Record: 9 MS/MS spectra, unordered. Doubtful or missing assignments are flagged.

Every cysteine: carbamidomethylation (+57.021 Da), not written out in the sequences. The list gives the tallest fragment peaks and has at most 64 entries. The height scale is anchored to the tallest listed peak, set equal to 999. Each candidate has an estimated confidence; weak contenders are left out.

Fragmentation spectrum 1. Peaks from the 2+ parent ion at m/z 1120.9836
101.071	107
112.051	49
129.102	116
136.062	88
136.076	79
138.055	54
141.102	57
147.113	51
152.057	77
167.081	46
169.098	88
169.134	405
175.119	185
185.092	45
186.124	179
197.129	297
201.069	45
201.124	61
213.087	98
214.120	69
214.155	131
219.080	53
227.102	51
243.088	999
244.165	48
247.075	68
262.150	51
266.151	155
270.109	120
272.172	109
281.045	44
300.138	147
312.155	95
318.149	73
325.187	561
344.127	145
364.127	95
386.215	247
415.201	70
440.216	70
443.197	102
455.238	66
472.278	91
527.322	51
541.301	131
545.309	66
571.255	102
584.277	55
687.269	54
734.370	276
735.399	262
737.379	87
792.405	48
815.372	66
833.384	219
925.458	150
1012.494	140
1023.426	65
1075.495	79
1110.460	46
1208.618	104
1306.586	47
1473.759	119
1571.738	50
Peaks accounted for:
m/z 175.119: y1
m/z 386.215: y3
m/z 1023.426: y8
m/z 1110.460: y9
m/z 1306.586: y11
m/z 247.075: b2
m/z 344.127: b3
m/z 443.197: b4
m/z 571.255: b5
m/z 455.238: y4-H3PO4
m/z 584.277: y5-H3PO4
m/z 925.458: y8-H3PO4
m/z 1012.494: y9-H3PO4
m/z 1208.618: y11-H3PO4
m/z 1571.738: y14-H3PO4
m/z 219.080: a2
m/z 415.201: a4
m/z 312.155: internal-DPV
m/z 325.187: internal-PVQ
m/z 364.127: internal-PVS[+79.9663]
m/z 440.216: internal-DPVQ
m/z 101.071: Q immonium
Interpretation: MDPVQPVS[+79.9663]PVSPLMES[+79.9663]PNR at M+1
Confidence: 99%
Stretches of unproven order: M1-D2, P6-S8, P9-V10, P12-S16, P17-N18

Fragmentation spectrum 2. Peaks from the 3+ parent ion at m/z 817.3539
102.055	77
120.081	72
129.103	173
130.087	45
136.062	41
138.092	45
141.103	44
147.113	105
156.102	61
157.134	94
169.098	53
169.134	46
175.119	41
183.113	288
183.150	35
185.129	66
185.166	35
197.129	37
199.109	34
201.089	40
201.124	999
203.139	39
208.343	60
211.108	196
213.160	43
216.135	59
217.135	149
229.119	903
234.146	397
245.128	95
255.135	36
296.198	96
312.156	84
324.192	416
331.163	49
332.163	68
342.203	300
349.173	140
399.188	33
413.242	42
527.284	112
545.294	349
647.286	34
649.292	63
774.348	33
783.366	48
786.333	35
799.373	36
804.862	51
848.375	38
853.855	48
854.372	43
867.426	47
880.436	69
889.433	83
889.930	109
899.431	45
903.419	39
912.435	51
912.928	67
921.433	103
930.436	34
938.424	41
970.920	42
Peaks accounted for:
m/z 147.113: y1
m/z 234.146: y2
m/z 349.173: y3
m/z 545.294: y5
m/z 774.348: y20+++
m/z 229.119: b2
m/z 342.203: b3
m/z 413.242: b4
m/z 129.103: y1-H2O
m/z 130.087: y1-NH3
m/z 216.135: y2-H2O
m/z 331.163: y3-H2O
m/z 527.284: y5-H2O
m/z 211.108: b2-H2O
m/z 324.192: b3-H2O
m/z 854.372: b15-NH3++
m/z 102.055: a1
m/z 201.124: a2
m/z 141.103: internal-AP-CO
m/z 157.134: internal-LA-CO
m/z 169.098: internal-AP
m/z 169.134: internal-PV-CO
m/z 185.129: internal-LA
m/z 185.166: internal-VL-CO
m/z 197.129: internal-PV
m/z 213.160: internal-VL
m/z 217.135: internal-PF-CO
m/z 245.128: internal-PF
m/z 312.156: internal-PVD
m/z 332.163: internal-PFS
m/z 399.188: internal-PVDS
m/z 120.081: F immonium
Interpretation: EVLAPFSM[+15.9949]S[+79.9663]HTNGRTT[+79.9663]PVDSK
Confidence: 30%
Other contenders: EVLAPFSM[+15.9949]SHTNGRT[+79.9663]T[+79.9663]PVDSK (confidence 20%); EVLAPFSM[+15.9949]SHT[+79.9663]NGRTT[+79.9663]PVDSK (confidence 20%); EVLAPFSM[+15.9949]S[+79.9663]HT[+79.9663]NGRTTPVDSK (confidence 5%)

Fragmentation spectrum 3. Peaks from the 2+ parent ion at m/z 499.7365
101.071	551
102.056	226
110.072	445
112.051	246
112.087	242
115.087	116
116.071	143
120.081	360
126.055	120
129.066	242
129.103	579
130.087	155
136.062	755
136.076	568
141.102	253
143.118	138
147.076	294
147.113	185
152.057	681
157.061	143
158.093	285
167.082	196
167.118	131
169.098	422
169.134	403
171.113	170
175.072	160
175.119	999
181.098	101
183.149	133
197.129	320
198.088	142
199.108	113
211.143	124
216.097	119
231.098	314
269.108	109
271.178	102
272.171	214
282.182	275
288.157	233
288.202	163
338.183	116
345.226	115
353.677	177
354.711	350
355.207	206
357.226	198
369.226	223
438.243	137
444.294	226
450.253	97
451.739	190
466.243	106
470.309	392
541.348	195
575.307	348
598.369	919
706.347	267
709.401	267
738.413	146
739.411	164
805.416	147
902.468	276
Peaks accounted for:
m/z 175.119: y1
m/z 288.202: y2
m/z 175.072: b2
m/z 158.093: y1-NH3
m/z 271.178: y2-NH3
m/z 357.226: y3-H3PO4
m/z 470.309: y4-H3PO4
m/z 541.348: y5-H3PO4
m/z 598.369: y6-H3PO4
m/z 157.061: b2-H2O
m/z 147.076: a2
m/z 101.071: Q immonium
m/z 112.087: R-NH3 immonium
Interpretation: SSQGALS[+79.9663]LR
Confidence: 99%
Stretches of unproven order: Q3-S7

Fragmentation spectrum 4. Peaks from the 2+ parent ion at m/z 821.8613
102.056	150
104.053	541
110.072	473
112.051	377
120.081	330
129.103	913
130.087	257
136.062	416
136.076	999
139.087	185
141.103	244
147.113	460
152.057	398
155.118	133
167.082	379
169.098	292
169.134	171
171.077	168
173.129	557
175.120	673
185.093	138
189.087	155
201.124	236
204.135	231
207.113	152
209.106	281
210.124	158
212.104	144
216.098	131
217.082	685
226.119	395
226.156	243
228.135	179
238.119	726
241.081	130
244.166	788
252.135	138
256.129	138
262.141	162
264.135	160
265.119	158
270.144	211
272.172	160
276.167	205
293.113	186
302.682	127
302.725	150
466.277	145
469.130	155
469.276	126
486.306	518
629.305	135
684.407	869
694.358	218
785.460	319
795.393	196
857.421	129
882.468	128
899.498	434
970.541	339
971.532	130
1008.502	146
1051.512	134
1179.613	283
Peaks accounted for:
m/z 175.120: y1
m/z 276.167: y2
m/z 486.306: y4
m/z 684.407: y6
m/z 785.460: y7
m/z 899.498: y8
m/z 970.541: y9
m/z 217.082: b2
m/z 469.276: y4-NH3
m/z 882.468: y8-NH3
m/z 189.087: a2
m/z 104.053: M immonium
m/z 971.532: y9 13C
Interpretation: TDMS[+79.9663]SAANTPTPITR
Confidence: 60%
Other contenders: TDMSS[+79.9663]AANTPTPITR (confidence 40%)

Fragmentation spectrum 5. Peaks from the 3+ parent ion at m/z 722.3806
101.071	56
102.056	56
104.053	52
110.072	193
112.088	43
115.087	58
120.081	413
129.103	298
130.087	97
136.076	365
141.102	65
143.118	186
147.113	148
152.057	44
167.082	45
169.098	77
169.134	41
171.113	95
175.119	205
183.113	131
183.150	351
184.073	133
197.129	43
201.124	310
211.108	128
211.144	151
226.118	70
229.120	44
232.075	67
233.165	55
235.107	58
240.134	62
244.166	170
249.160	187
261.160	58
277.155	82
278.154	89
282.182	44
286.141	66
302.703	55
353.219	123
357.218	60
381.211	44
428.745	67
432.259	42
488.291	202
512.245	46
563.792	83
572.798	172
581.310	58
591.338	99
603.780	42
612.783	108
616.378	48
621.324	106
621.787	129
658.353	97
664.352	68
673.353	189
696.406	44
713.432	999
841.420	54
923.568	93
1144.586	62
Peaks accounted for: nothing assigned
Interpretation: no reliable match

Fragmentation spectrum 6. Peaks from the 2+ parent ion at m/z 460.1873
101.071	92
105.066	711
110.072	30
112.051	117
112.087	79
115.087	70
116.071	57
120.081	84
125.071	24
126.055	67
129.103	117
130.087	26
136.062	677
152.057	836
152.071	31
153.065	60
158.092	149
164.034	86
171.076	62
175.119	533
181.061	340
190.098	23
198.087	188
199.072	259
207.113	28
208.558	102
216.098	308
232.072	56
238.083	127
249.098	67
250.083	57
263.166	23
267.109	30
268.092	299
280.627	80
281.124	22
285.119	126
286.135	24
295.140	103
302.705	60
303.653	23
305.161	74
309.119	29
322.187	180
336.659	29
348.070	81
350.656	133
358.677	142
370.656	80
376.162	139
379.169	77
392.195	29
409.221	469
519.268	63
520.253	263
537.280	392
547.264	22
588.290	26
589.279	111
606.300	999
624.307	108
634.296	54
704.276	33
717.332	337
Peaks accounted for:
m/z 175.119: y1
m/z 322.187: y2
m/z 409.221: y3
m/z 537.280: y4
m/z 704.276: y5
m/z 216.098: b2
m/z 158.092: y1-NH3
m/z 305.161: y2-NH3
m/z 392.195: y3-NH3
m/z 519.268: y4-H2O
m/z 520.253: y4-NH3
m/z 606.300: y5-H3PO4
m/z 303.653: y5-H3PO4++
m/z 198.087: b2-H2O
m/z 199.072: b2-NH3
m/z 285.119: b3-H3PO4
m/z 101.071: Q immonium
m/z 112.087: R-NH3 immonium
m/z 120.081: F immonium
Interpretation: SQS[+79.9663]QSFR
Confidence: 99%
Stretches of unproven order: S1-Q2

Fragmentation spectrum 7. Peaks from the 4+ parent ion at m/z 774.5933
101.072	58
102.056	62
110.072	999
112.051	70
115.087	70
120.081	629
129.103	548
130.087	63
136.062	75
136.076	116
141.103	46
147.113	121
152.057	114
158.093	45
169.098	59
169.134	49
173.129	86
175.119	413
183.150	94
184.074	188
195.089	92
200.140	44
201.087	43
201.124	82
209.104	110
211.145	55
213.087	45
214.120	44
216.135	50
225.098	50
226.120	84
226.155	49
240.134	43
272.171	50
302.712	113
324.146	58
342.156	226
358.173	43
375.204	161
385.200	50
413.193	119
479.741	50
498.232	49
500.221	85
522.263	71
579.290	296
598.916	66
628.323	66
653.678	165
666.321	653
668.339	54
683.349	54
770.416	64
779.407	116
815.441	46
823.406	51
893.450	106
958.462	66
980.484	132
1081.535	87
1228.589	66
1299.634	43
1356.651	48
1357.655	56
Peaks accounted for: nothing assigned
Interpretation: unidentified

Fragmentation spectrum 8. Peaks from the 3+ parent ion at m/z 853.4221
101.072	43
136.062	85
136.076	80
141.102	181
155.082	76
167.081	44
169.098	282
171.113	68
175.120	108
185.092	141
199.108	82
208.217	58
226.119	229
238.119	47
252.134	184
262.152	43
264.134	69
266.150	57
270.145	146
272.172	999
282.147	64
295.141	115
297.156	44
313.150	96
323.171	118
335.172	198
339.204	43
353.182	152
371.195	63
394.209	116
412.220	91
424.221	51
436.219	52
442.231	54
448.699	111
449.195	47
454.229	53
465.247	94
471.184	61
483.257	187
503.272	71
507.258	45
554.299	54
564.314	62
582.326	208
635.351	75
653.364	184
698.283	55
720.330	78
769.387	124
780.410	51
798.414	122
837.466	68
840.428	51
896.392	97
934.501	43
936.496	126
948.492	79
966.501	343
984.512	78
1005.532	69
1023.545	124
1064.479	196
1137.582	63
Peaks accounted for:
m/z 175.120: y1
m/z 272.172: y2
m/z 698.283: y6
m/z 896.392: y8
m/z 448.699: y8++
m/z 1064.479: y10
m/z 155.082: b2
m/z 226.119: b3
m/z 313.150: b4
m/z 412.220: b5
m/z 483.257: b6
m/z 582.326: b7
m/z 653.364: b8
m/z 1023.545: b12
m/z 798.414: y8-H3PO4
m/z 966.501: y10-H3PO4
m/z 295.141: b4-H2O
m/z 394.209: b5-H2O
m/z 465.247: b6-H2O
m/z 564.314: b7-H2O
m/z 635.351: b8-H2O
m/z 934.501: b11-H2O
m/z 1005.532: b12-H2O
m/z 141.102: internal-AP-CO
m/z 169.098: internal-AP
m/z 171.113: internal-VA
m/z 199.108: internal-PT
m/z 252.134: internal-APT-H2O
m/z 266.150: internal-PAP
m/z 270.145: internal-APT
m/z 339.204: internal-AVAP
m/z 371.195: internal-APTT
m/z 454.229: internal-PAPTS
m/z 449.195: y8++ 13C
Interpretation: PGASVAVAPTTAPATTTPAPTSAST[+79.9663]PR
Confidence: 75%
Other contenders: PGASVAVAPTTAPATTTPAPTSAS[+79.9663]TPR (confidence 15%); PGASVAVAPTTAPATTTPAPTS[+79.9663]ASTPR (confidence 5%)

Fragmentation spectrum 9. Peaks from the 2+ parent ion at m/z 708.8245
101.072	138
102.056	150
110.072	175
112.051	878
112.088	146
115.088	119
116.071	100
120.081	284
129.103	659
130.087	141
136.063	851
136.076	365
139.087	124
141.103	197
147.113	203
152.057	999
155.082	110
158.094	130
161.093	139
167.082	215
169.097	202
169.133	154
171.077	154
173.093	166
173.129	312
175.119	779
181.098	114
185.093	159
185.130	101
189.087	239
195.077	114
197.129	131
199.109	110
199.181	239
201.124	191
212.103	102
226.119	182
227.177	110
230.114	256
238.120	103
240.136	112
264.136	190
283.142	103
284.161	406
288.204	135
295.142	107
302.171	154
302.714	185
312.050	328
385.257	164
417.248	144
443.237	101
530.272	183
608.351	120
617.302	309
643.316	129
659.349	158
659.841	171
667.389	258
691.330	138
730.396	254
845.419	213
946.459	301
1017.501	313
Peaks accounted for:
m/z 175.119: y1
m/z 189.087: b2
m/z 302.171: b3
m/z 158.094: y1-NH3
m/z 443.237: y4-H3PO4
m/z 530.272: y5-H3PO4
m/z 617.302: y6-H3PO4
m/z 730.396: y7-H3PO4
m/z 845.419: y8-H3PO4
m/z 946.459: y9-H3PO4
m/z 1017.501: y10-H3PO4
m/z 171.077: b2-H2O
m/z 284.161: b3-H2O
m/z 161.093: a2
m/z 659.841: p-H3PO4++
m/z 101.072: Q immonium
m/z 112.088: R-NH3 immonium
Interpretation: TSIATDLSSAQS[+79.9663]R
Confidence: 85%
Other contenders: TSIATDLSS[+79.9663]AQSR (confidence 10%)
Stretches of unproven order: T1-S2, A4-S12

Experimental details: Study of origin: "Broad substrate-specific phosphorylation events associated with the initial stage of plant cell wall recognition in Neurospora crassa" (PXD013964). The origin of the sample is Neurospora crassa. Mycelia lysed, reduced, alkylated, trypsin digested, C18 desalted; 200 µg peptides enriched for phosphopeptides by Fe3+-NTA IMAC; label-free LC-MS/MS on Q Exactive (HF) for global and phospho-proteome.